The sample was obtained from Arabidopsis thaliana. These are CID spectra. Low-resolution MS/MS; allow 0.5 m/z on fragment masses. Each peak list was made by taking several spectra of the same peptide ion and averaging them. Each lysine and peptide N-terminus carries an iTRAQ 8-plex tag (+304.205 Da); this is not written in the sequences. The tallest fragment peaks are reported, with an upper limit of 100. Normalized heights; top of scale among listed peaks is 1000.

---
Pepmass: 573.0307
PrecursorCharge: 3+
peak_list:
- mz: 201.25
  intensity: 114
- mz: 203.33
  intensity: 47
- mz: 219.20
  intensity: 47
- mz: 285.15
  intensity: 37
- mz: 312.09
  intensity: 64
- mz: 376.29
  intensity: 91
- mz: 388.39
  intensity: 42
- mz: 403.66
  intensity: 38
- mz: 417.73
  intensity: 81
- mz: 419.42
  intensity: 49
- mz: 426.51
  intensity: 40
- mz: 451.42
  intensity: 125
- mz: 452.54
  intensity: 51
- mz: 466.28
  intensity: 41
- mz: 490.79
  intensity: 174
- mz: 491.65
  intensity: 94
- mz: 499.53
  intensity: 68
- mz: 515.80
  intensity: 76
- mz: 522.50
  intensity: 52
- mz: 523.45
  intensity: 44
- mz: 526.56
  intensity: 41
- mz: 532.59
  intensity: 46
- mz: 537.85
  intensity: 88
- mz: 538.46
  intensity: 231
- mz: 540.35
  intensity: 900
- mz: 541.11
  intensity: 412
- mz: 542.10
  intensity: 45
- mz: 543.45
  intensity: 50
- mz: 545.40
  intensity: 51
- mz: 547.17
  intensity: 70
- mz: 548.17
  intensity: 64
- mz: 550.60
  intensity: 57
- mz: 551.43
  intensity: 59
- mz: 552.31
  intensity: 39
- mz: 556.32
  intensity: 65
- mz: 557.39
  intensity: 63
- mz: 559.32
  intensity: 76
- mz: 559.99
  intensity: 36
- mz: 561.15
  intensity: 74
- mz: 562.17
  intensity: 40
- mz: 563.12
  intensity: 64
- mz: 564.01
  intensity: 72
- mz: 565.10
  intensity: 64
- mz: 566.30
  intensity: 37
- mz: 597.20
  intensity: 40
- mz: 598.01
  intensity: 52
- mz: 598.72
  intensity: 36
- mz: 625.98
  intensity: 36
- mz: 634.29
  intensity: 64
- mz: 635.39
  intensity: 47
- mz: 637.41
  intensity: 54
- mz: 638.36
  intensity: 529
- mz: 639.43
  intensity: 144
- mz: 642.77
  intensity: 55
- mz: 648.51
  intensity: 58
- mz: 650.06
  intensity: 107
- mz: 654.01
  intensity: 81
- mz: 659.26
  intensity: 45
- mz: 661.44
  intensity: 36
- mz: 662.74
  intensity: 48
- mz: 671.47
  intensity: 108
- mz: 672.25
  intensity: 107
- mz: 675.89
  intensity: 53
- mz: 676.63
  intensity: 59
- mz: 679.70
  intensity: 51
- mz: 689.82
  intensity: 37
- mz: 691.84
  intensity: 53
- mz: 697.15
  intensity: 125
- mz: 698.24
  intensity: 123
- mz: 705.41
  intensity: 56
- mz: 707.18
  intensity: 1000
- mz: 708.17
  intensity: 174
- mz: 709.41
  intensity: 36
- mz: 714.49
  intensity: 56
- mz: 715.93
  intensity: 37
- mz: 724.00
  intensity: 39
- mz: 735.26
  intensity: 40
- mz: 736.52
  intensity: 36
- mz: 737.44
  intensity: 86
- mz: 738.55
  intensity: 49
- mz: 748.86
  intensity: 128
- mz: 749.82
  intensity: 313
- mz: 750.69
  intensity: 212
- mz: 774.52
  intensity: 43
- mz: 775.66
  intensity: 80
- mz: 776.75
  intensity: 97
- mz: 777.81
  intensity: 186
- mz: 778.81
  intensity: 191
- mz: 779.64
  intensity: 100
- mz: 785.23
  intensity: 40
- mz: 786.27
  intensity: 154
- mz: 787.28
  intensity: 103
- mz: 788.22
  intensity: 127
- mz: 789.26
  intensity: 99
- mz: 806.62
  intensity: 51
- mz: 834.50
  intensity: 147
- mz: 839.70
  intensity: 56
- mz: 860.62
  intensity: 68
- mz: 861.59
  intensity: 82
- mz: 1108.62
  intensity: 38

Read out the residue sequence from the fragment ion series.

The neutral mass is 1716.070 Da for the 3+ precursor at m/z 573.0307.

b ladder, starting at 1.007 for a proton, read from the N-terminus:
b1 376.29: +375.28 = A with the terminal +304.21
b3 638.36: +262.07 = a mass that would fit D + F, or D + M(+15.99), or M + M, or V + Y
b4 737.44: +99.08 = V
b5 834.50: +97.06 = P
Final b -> MH+ less water: 864.57 = tentatively K(+304.21) + K(+304.21)

The steps fix A{262.07}VP{864.57}, where a mass stands for residues that they leave open.

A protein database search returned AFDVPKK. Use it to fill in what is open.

- FD: calculated 262.095, observed 262.07
- K[+304.2054]K[+304.2054]: calculated 864.601, observed 864.57
Whole peptide: calculated 1716.070 Da, measured 1716.070.

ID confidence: confident
Peak assignments:
540.35: y4^2+
638.36: b3
490.79: y3^2+
834.50: b5
639.43: b3 isotope
451.42: y1
671.47: y6^2+
376.29: b1
737.44: b4
417.73: b5^2+
452.54: y1 isotope
738.55: b4 isotope